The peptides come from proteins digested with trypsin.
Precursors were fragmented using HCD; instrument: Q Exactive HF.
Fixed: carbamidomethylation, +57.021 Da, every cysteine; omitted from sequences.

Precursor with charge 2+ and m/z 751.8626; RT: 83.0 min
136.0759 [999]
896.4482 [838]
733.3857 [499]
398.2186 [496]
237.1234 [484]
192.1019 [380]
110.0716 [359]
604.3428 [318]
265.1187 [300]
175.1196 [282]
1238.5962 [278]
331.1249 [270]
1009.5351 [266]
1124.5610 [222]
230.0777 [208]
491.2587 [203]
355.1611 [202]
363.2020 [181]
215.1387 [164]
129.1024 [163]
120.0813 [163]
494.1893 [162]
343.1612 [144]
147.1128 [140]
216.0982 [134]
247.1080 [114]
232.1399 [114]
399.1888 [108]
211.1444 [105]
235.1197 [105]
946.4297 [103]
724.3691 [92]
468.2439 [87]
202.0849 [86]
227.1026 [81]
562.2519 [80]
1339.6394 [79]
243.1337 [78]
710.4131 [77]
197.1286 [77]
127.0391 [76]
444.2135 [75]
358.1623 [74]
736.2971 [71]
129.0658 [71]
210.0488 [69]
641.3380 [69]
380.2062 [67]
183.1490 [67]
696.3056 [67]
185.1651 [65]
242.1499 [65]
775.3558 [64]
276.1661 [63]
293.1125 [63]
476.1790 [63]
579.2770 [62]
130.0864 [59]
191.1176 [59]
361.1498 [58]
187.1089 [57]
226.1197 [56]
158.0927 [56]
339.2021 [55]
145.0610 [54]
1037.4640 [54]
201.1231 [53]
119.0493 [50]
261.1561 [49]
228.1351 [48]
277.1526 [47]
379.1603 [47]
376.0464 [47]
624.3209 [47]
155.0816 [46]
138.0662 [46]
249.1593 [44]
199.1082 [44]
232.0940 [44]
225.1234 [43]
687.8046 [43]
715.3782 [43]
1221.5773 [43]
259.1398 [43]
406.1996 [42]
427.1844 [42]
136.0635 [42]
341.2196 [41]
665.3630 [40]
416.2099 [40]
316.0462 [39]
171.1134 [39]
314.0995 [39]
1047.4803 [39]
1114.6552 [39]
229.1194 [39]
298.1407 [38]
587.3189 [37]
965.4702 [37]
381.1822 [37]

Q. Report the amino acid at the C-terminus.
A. Arginine (R).

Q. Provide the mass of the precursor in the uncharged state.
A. The m/z less the proton mass (1.00728), all multiplied by 2, is 1501.711 Da.

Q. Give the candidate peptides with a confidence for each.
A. YTNDLYELQSTR, 99%

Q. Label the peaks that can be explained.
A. 136.0759: imm. Y; 158.0927: y1-NH3; 175.1196: y1; 201.1231: int. DL-CO; 202.0849: int. ND-CO; 215.1387: int. EL-CO; 216.0982: int. TN; 225.1234: int. EL-H2O; 229.1194: int. DL; 230.0777: int. ND; 237.1234: a2; 242.1499: int. LQ; 243.1337: int. EL; 247.1080: b2-H2O; 259.1398: y2-NH3; 265.1187: b2; 276.1661: y2; 293.1125: int. YE; 331.1249: int. TND; 343.1612: int. NDL; 361.1498: b3-H2O; 363.2020: y3; 379.1603: b3; 406.1996: int. LYE; 444.2135: int. TNDL; 476.1790: b4-H2O; 491.2587: y4; 494.1893: b4; 587.3189: y5-NH3; 604.3428: y5; 715.3782: y6-H2O; 733.3857: y6; 896.4482: y7; 1009.5351: y8; 1124.5610: y9; 1221.5773: y10-NH3; 1238.5962: y10

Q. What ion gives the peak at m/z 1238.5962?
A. The peak at m/z 1238.5962 is y10: the last 10 residues (NDLYELQSTR), charge 1+.

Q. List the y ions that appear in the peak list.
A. y1, y2, y3, y4, y5, y6, y7, y8, y9 and y10.